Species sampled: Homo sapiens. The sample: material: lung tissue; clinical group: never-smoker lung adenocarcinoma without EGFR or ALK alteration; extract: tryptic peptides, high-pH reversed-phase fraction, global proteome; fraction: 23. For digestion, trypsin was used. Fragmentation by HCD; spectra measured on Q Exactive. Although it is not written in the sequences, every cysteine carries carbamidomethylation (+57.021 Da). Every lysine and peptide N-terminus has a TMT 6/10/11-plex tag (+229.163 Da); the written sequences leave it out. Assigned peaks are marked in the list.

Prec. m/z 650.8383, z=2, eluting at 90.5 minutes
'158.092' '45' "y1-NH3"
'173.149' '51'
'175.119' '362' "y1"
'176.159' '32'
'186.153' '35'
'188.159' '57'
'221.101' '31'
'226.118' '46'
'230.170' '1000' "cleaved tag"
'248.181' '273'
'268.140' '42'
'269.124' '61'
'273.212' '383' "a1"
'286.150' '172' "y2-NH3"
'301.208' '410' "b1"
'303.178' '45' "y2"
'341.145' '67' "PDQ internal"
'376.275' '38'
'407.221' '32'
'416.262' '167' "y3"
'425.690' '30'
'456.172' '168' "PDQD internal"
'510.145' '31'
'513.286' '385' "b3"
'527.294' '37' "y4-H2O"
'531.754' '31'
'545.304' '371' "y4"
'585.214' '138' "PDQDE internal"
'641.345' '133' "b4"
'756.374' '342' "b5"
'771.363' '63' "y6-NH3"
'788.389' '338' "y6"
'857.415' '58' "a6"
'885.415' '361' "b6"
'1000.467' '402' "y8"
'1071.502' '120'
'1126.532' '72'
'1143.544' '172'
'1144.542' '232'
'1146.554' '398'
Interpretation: APDQDEIQR (confidence 0.99)
Modifications: only the fixed ones; Matched intensity: 75%; Cleavages seen: 7 of 8; Organism: Homo sapiens